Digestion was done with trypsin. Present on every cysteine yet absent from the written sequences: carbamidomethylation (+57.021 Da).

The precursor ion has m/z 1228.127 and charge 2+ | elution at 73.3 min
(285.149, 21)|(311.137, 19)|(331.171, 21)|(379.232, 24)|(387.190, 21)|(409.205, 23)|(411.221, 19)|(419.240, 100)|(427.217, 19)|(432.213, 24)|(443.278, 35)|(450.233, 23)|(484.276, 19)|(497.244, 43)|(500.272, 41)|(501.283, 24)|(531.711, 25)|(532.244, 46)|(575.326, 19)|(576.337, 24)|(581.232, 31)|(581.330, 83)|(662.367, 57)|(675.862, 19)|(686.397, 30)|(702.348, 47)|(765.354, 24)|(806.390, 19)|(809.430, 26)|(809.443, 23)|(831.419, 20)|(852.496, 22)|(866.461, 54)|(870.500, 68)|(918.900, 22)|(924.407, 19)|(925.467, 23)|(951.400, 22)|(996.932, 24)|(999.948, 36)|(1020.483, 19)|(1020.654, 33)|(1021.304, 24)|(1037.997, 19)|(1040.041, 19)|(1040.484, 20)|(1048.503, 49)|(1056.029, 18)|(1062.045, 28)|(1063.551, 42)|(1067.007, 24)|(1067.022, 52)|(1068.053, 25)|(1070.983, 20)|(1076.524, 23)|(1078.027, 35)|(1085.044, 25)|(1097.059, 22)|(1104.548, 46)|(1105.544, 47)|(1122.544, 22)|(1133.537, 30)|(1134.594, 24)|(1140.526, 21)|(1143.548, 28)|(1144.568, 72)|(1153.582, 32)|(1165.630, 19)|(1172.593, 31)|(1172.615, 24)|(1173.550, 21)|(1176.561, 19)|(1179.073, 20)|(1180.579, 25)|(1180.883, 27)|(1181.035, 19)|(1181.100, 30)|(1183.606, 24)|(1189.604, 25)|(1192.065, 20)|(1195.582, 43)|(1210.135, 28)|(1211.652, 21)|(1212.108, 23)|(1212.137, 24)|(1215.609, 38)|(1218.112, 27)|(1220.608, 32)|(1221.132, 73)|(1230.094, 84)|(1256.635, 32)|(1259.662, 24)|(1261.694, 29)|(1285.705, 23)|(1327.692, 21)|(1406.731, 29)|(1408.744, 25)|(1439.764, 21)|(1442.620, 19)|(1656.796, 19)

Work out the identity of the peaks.
419.240  y3
500.272  b5
501.283  y4-NH3
575.326  y5
581.330  b6-H2O
662.367  y6
809.430  y7
852.496  b9-H2O
866.461  y8
870.500  b9
1063.551  y20^2
1143.548  y10
1256.635  y11
1327.692  y12
1408.744  b14-H2O
1656.796  y15

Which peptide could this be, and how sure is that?
TIDIGVVTAEEALNYGFSGVMLR, probability 99%

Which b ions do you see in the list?
b5 and b9.

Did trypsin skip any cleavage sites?
There are none.

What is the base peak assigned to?
The peak at m/z 419.240 is y3: the last 3 residues (MLR), charge 1+.